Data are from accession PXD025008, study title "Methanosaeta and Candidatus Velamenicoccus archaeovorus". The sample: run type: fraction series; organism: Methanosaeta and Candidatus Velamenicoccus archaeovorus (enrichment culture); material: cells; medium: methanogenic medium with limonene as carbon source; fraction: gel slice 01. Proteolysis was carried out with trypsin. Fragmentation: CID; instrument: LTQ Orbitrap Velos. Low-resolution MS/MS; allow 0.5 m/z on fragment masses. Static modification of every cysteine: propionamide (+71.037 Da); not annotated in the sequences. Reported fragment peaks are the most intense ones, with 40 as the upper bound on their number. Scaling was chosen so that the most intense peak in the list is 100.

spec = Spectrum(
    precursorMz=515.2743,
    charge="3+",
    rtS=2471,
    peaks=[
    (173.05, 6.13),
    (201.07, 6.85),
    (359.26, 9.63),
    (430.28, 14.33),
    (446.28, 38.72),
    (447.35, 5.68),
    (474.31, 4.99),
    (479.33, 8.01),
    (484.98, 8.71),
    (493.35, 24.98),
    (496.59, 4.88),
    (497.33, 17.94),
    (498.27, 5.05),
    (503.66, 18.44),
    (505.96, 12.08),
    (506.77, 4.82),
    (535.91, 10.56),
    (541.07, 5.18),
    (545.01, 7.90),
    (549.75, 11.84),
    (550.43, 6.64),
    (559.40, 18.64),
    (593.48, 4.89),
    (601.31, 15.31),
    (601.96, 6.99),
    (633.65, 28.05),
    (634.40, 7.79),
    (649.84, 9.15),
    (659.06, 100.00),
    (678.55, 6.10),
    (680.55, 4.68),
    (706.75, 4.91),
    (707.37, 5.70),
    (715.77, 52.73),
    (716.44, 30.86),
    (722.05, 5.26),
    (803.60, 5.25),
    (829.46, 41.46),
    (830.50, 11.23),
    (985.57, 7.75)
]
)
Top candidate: INDLRDEELSAIR
Match confidence: very high
Calculated mass: 1542.8002 Da
Share of listed intensity explained: 53%
Bond coverage: 7 of 12
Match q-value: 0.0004
Precursor neutral mass: 1542.801 Da
Fragment assignments: 659.06 (y11++) | 715.77 (y12++) | 446.28 (y4+) | 493.35 (b8++) | 559.40 (y5+) | 601.31 (y10++) | 549.75 (b9++) | 535.91 (y9-H2O++) | 359.26 (y3+) | 649.84 (y11-H2O++) | 545.01 (y9++) | 985.57 (b8+) | 447.35 (y4+ isotope) | 593.48 (b10++)